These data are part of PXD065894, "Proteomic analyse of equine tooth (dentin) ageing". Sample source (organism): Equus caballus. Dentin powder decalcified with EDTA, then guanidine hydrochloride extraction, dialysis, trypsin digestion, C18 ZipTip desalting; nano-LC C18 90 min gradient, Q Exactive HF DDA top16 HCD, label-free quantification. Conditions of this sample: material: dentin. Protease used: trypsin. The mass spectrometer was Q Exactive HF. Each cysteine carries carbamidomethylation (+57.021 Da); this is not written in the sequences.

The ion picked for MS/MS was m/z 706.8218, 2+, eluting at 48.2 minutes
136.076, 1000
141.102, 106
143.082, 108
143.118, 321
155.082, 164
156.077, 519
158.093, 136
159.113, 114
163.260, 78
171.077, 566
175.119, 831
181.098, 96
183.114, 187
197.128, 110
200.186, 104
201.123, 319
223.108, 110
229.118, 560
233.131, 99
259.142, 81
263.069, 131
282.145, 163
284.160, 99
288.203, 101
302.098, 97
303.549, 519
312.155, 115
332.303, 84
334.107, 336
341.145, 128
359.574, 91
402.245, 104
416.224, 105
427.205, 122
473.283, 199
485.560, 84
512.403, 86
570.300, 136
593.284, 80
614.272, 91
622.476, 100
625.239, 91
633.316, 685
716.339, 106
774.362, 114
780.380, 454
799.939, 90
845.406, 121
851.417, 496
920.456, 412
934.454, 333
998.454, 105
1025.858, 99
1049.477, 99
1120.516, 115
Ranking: {"LDADM[Oxidation]AFCANIR": "firm, 99%"}
Mods: oxidation on M5 | Chemical formula: C58H93N17O20S2 | Error: +4.7 ppm | Backbone bonds with an ion: 9 of 11 | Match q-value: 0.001 | Source protein: Procollagen-lysine,2-oxoglutarate 5-dioxygenase 1 (PLOD1, F6V2X7) | Position in protein: 491-502 | Organism: Equus caballus | Measured neutral mass: 1411.629 Da | Order not shown by the fragments: L1-D2, A3-D4
Fragment ions: y1-NH3 = 158.093; y1 = 175.119; a2 = 201.123; b2 = 229.118; b3-H2O = 282.145; y2 = 288.203; internal DAD = 302.098; internal ADM[Oxidation] = 334.107; y3 = 402.245; y4 = 473.283; y5 = 633.316; y6 = 780.380; y7 = 851.417; y8-CH4SO = 934.454; y8 = 998.454; y9-CH4SO = 1049.477; y10-CH4SO = 1120.516